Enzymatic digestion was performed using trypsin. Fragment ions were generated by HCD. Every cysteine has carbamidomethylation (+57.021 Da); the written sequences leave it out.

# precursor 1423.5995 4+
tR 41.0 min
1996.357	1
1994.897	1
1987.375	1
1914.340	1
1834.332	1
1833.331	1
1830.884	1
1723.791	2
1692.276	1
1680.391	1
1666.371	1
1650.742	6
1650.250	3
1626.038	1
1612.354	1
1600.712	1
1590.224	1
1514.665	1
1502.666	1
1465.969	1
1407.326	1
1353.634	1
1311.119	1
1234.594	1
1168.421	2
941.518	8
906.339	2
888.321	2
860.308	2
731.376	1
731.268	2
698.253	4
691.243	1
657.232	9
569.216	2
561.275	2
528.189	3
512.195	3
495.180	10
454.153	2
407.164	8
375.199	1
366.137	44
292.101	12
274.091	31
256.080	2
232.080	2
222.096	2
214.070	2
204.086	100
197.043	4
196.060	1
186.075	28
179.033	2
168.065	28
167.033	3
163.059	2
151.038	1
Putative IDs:
  M(ox)HYDQSQPPYYN(HexNAc6Hex4Fuc1NeuAc2)VTAMNVPIAVWNGGK: 0.90
Molecular formula: C239H364N44O111S2 | Observed mass: 5690.369 Da | Order taken from the database: M1-Q5, S6-Q7, P8-V18, P19-I20, A21-V22, N24-K27
Fragment ions: [(168.07, "HexNAc-2H2O"), (186.08, "HexNAc-H2O"), (204.09, "HexNAc"), (274.09, "NeuAc-H2O"), (292.10, "NeuAc"), (366.14, "HexHexNAc"), (375.20, "y4"), (512.20, "HexHexNAcFuc"), (528.19, "Hex2HexNAc"), (561.28, "y5"), (657.23, "HexHexNAcNeuAc"), (691.24, "b5"), (731.38, "y7"), (888.32, "b7-18"), (906.34, "b7"), (941.52, "y9"), (1650.25, "Y1^2+"), (1650.74, "Y1^2+ M+1"), (1994.90, "Y5^2+")]